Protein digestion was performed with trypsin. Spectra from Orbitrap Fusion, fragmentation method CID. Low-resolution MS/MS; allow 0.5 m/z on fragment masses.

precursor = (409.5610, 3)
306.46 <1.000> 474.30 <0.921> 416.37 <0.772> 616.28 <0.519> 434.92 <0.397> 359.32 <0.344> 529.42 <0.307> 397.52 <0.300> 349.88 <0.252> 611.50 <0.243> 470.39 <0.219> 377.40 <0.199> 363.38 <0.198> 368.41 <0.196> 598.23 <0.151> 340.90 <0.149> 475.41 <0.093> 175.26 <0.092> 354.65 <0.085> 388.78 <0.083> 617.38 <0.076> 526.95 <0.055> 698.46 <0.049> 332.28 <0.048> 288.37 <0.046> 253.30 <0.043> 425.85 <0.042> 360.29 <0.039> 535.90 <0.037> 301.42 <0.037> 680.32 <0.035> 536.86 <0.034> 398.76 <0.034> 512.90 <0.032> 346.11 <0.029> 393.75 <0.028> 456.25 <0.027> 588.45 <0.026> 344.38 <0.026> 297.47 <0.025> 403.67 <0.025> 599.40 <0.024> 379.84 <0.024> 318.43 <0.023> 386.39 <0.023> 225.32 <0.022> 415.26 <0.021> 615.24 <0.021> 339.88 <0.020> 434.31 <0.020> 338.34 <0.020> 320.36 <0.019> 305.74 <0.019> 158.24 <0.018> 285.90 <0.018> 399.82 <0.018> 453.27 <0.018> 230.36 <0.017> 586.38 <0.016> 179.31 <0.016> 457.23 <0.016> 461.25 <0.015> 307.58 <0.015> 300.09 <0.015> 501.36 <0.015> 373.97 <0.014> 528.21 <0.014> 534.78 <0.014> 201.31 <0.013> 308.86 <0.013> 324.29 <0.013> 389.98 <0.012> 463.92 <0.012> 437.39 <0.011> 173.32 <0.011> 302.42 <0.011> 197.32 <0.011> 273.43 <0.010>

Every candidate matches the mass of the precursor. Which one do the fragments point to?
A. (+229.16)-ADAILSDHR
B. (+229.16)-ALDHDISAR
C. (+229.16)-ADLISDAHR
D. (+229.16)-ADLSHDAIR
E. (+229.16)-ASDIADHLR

Select D ((+229.16)-ADLSHDAIR).

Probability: 99%
Interpreted peaks: 306.46 y5++, 474.30 y4, 416.37 b2, 616.28 b4, 434.92 b6++, 359.32 y3, 529.42 b3, 397.52 y7-H2O++, 349.88 y6++, 611.50 y5, 470.39 b7++, 377.40 b5++, 368.41 b5-H2O++, 340.90 y6-H2O++, 475.41 y4 iso1, 175.26 y1, 617.38 b4 iso1, 526.95 b8++, 698.46 y6, 288.37 y2, 360.29 y3 iso1, 301.42 b1